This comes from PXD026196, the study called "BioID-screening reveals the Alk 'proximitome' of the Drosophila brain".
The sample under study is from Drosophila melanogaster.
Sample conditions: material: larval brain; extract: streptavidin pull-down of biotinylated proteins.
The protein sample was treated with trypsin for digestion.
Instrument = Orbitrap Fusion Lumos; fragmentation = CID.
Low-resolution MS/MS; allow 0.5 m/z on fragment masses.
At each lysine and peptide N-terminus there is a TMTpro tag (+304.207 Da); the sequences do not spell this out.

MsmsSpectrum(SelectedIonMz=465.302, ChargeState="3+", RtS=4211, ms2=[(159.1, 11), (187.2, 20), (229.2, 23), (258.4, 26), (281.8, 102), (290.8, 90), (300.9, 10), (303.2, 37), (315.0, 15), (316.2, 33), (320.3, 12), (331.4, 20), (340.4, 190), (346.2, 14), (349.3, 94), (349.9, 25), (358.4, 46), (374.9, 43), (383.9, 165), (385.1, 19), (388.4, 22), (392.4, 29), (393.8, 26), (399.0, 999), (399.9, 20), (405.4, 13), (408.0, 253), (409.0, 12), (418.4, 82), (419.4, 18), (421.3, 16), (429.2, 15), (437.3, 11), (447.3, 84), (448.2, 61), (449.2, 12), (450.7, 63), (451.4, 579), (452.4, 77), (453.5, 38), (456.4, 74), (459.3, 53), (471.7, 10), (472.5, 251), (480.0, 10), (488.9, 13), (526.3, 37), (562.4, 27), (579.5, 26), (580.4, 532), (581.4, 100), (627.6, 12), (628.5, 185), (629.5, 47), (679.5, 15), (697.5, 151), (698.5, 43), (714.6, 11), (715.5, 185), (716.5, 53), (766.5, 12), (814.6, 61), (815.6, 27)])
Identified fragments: 290.8 y2^2; 340.4 y3^2; 349.3 b4-18^2; 358.4 b4^2; 383.9 y4^2; 399.0 b5-18^2; 408.0 b5^2; 418.4 b1; 419.4 b1 isotope; 451.4 y1; 452.4 y1 isotope; 472.5 b6^2; 562.4 y2-18; 580.4 y2; 581.4 y2 isotope; 628.5 b3; 629.5 b3 isotope; 697.5 b4-18; 698.5 b4-18 isotope; 715.5 b4; 716.5 b4 isotope; 766.5 y4; 814.6 b5; 815.6 b5 isotope
Top candidate: IPISVEK
Chance of being right: 0.95
Mods: only the fixed ones
Elemental formula: C52[13C]14H114N10[15N]4O17
Explained intensity: 80%
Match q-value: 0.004
Organism: Drosophila melanogaster